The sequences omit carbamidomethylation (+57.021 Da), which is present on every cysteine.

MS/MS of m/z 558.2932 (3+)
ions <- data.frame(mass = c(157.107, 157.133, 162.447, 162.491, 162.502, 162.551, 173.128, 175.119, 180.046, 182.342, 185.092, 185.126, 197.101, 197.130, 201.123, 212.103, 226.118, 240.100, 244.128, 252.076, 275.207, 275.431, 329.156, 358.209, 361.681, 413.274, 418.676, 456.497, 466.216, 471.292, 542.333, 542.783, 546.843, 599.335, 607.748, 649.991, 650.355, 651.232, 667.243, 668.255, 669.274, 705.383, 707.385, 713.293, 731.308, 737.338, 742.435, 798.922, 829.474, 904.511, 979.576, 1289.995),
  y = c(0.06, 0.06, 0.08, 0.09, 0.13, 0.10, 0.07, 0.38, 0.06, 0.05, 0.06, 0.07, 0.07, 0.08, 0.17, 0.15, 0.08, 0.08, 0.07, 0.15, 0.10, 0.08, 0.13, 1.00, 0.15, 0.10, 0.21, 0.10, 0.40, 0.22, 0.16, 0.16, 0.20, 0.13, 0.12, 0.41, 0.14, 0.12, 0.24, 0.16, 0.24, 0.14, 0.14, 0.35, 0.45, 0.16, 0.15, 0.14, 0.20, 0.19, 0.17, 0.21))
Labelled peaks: 358.209 = y3 +PNK, 471.292 = y4 +L, 542.333 = y5 +A, 742.435 = y7 +SL, 829.474 = y8 +S, 731.308 = b7, 466.216 = b9++ +LS, 244.128 = y2-NH3, 240.100 = b5-H2O++, 713.293 = b7-H2O
Candidate: NHGTSFSLSSLALPNK
Assignment confidence: 0.90
Chemical formula: C73H117N21O24; Theoretical neutral mass: 1671.8580 Da; Explained intensity: 34%; Backbone bonds with an ion: 6 of 15; Neutral mass: 1671.858 Da; Stretches of unproven order: N1-S7, S10-L11, P14-K16

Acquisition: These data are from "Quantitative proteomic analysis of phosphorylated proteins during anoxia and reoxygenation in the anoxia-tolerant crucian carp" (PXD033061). Source species: Carassius carassius. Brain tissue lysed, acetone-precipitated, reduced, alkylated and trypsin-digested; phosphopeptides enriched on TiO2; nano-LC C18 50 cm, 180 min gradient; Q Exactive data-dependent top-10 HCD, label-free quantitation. Recorded for this sample: material: brain; extract: phosphopeptides (TiO2 enrichment). The digest was prepared with trypsin. The instrument used was Q Exactive.